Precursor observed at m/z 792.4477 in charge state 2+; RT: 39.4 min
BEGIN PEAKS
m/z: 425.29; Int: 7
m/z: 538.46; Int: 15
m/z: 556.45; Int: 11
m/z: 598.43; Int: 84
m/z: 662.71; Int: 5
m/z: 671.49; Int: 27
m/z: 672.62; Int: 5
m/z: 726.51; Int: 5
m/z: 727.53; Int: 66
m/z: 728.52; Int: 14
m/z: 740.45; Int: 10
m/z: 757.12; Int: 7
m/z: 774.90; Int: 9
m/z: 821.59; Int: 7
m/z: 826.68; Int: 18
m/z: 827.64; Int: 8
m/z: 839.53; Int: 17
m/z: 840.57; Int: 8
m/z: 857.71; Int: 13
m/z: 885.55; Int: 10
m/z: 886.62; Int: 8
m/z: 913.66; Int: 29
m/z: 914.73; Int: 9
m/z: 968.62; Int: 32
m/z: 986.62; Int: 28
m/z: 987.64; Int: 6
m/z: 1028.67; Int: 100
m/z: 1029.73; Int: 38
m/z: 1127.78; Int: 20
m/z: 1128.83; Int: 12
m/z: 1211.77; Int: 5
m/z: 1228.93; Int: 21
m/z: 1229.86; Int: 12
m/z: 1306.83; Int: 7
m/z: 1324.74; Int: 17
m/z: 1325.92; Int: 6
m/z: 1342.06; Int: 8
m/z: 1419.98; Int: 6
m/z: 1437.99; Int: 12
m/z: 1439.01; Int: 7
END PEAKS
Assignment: LELTVDSVEPQIIK (very high, 99%)
Modified residues: none; Precursor mass error: -0.6 ppm; Backbone bonds with an ion: 10 of 13; Stretches of unproven order: L1-E2, P10-I12
Annotation: 598.43 y5, 727.53 y6, 826.68 y7, 913.66 y8, 1028.67 y9, 1127.78 y10, 1228.93 y11, 1342.06 y12, 556.45 b5, 671.49 b6, 857.71 b8, 986.62 b9, 1324.74 b12, 1437.99 b13, 662.71 y12-H2O²⁺, 538.46 b5-H2O, 740.45 b7-H2O, 839.53 b8-H2O, 968.62 b9-H2O, 1306.83 b12-H2O, 1419.98 b13-H2O, 672.62 b6+i, 728.52 y6+i, 827.64 y7+i, 914.73 y8+i, 987.64 b9+i, 1029.73 y9+i, 1128.83 y10+i, 1229.86 y11+i, 1325.92 b12+i, 1439.01 b13+i

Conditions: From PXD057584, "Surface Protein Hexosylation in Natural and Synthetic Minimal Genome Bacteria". The study covers Mycoplasmoides genitalium G37 and Mycoplasma mycoides subsp. capri str. GM12. The sample: strain: JCVI-Syn3A; material: membrane-enriched cell fraction; genotype: synthetic minimal genome; medium: SP4 medium with 3 mg/mL maltose; time: stationary phase; extract: trypsin/Lys-C digest, C18 cleanup. Cleavage enzyme: trypsin. Analysis was carried out on LTQ Orbitrap Velos Pro. Fragment masses are of low resolution, good to about 0.5 m/z.